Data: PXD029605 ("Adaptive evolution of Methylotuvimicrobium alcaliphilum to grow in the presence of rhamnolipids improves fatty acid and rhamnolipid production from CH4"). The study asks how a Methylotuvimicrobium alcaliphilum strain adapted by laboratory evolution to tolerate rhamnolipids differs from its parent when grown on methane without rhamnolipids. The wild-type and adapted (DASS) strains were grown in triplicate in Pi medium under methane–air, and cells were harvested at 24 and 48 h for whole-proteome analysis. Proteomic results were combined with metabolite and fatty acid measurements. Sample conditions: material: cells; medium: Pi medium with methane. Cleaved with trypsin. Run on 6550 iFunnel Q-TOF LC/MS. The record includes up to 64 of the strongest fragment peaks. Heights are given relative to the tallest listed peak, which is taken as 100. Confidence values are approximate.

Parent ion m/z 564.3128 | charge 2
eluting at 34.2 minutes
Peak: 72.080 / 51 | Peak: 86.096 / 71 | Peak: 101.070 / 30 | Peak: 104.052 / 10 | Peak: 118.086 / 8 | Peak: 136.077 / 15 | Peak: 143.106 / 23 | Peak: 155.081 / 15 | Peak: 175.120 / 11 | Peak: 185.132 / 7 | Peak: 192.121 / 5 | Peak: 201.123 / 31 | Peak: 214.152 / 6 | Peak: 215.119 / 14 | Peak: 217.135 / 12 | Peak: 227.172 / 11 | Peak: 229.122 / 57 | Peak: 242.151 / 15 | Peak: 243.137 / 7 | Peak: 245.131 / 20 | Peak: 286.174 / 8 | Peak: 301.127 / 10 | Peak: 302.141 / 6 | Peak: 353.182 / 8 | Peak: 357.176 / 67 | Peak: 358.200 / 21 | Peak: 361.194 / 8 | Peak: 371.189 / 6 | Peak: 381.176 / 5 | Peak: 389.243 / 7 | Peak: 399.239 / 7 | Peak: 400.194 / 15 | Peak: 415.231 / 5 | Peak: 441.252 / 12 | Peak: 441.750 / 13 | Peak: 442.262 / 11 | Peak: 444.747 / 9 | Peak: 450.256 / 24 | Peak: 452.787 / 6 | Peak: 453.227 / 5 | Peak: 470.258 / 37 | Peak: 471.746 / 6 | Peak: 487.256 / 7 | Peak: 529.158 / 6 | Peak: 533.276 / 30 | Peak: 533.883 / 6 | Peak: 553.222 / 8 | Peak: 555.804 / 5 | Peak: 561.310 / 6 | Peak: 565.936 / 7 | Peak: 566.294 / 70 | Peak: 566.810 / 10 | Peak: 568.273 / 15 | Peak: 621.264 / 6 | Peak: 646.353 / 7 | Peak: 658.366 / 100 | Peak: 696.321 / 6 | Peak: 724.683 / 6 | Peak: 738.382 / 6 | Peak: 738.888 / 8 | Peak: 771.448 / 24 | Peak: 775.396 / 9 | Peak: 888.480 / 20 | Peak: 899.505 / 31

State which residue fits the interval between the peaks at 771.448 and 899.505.
Measured gap 128.057 versus residue mass 128.059: a match to glutamine (Q).

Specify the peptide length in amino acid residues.
9 residues.

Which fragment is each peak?
175.120 (y1 +R) | 361.194 (y2 +W) | 561.310 (y4 +SI) | 658.366 (y5 +P) | 771.448 (y6 +L) | 899.505 (y7 +Q) | 450.256 (y7 2+) | 229.122 (b2 +VE) | 357.176 (b3 +Q) | 470.258 (b4 +L) | 441.252 (y7-H2O 2+) | 441.750 (y7-NH3 2+) | 453.227 (b4-NH3) | 201.123 (a2) | 442.262 (a4) | 555.804 (prec-NH3 2+) | 214.152 (int(QL-CO)) | 242.151 (int(QL)) | 353.182 (int(EQL-H2O)) | 371.189 (int(EQL)) | 72.080 (Imm-V) | 86.096 (Imm-L/I) | 101.070 (Imm-Q)

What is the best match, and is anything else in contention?
#1 VEQLPSIWR: 99%